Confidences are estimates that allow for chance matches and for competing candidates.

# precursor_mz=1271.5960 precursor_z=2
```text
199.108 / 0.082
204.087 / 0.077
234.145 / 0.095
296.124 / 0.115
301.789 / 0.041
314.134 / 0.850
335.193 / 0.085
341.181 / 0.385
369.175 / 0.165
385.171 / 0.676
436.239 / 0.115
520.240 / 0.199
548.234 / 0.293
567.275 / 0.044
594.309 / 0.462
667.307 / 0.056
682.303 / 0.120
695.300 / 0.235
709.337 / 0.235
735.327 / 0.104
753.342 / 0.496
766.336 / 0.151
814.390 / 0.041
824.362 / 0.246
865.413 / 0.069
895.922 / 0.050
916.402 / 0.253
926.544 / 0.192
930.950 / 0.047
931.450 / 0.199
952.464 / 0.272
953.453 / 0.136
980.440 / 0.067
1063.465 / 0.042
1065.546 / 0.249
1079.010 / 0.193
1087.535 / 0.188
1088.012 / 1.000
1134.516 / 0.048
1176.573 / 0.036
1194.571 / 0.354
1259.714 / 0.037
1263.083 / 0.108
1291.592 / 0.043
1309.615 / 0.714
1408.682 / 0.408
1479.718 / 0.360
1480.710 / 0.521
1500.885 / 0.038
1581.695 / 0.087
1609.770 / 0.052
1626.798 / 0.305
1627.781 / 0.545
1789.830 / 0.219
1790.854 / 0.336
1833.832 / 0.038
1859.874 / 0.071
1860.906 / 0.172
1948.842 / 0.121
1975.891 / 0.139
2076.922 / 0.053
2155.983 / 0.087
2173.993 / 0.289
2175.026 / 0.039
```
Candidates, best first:
#1 [Glu->pyro-Glu]-ETGVPTDAYFAVDEIKDDGTTTSK, 65%
Assignments: 199.108 PT internal; 234.145 y2; 296.124 PTD-18 internal; 314.134 PTD internal; 335.193 y3; 341.181 a4; 369.175 b4; 385.171 PTDA internal; 436.239 y4; 548.234 PTDAY internal; 567.275 b6; 594.309 y6; 682.303 b7; 695.300 PTDAYF internal; 709.337 y7; 735.327 b8-18; 753.342 b8; 824.362 y8; 916.402 b9; 930.950 y17^2; 952.464 y9; 1063.465 b10; 1065.546 y10; 1079.010 y20-17^2; 1134.516 b11; 1176.573 y11-18; 1194.571 y11; 1263.083 parent-17^2; 1291.592 y12-18; 1309.615 y12; 1408.682 y13; 1479.718 y14; 1480.710 y14+i; 1609.770 y15-17; 1626.798 y15; 1789.830 y16; 1833.832 b17; 1860.906 y17; 1975.891 y18; 2076.922 y19; 2155.983 y20-18; 2173.993 y20

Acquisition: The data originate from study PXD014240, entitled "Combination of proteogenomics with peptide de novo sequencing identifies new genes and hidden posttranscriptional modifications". Organism: Sordaria macrospora. Conditions of this sample: strain: R19027 (wild type); genotype: wild type; genome: PRJNA391581; material: mycelium; time: 7 days; medium: BMM liquid medium; method: trypsin digestion, pH 8. Digestion was done with trypsin.